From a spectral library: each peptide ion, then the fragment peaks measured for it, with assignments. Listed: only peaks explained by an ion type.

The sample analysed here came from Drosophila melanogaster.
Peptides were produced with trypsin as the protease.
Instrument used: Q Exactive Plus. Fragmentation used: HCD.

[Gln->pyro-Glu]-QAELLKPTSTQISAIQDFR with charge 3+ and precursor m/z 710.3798
• (155.082 0.06) "a2"
• (159.077 0.05) "int. SA"
• (161.092 0.05) "int. TS-CO"
• (171.077 0.10) "int. TS-H2O"
• (173.129 0.05) "int. IS-CO"
• (175.119 0.10) "y1"
• (189.087 0.08) "int. TS"
• (201.124 0.08) "int. IS"
• (214.155 0.04) "int. QI-CO"
• (215.139 0.12) "int. EL-CO"
• (242.150 0.04) "int. QI"
• (243.134 0.06) "int. EL"
• (312.119 0.12) "b3"
• (322.188 0.36) "y2"
• (343.198 0.08) "int. TQI"
• (397.208 0.13) "a4"
• (425.203 0.40) "b4"
• (437.215 0.08) "y3"
• (510.292 0.04) "a5"
• (515.248 0.07) "int. PTSTQ"
• (538.288 0.23) "b5"
• (565.273 0.25) "y4"
• (678.357 0.33) "y5"
• (749.394 0.28) "y6"
• (836.427 1.00) "y7"
• (864.486 0.04) "b8"
• (933.502 0.07) "b9-H2O"
• (949.509 0.25) "y8"
• (1000.542 0.07) "y18-H2O++"
• (1034.553 0.07) "b10-H2O"
• (1052.565 0.04) "b10"
• (1077.579 0.05) "y9"
• (1180.622 0.18) "b11"
Match confidence: secure, 99%